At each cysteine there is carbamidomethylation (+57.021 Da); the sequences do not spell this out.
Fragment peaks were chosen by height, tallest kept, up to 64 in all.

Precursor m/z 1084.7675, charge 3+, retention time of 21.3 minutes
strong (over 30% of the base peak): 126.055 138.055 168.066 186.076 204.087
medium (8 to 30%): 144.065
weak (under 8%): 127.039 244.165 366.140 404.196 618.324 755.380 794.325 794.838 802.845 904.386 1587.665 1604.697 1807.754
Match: GSCNTESNHTLCPK plus an N-glycan near 1648 Da; its composition is open [very likely, 90%]
Peak assignments: 138.055 ox HexNAc fragment, 144.065 ox HexNAc fragment, 168.066 ox HexNAc-2H2O, 186.076 ox HexNAc-H2O, 204.087 ox HexNAc, 244.165 y2, 366.140 ox HexHexNAc, 404.196 y3, 618.324 y5, 755.380 y6, 802.845 Y0^2, 904.386 Y1^2, 1604.697 Y0, 1807.754 Y1

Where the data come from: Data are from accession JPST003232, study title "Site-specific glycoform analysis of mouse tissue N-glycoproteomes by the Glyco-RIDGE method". Organism: Mus musculus. The study maps site-specific N-glycoforms across six mouse tissues (kidney, liver, pancreas, spleen, stomach, testis) to compare glycan heterogeneity between tissues. It uses an MS1-based glycopeptide detection method (Glyco-RIDGE). Glycopeptides were desialylated and some were fractionated on reversed-phase (ODS) before LC-MS. Sample conditions: material: testis. enzyme=trypsin. The instrument was LTQ Orbitrap Velos.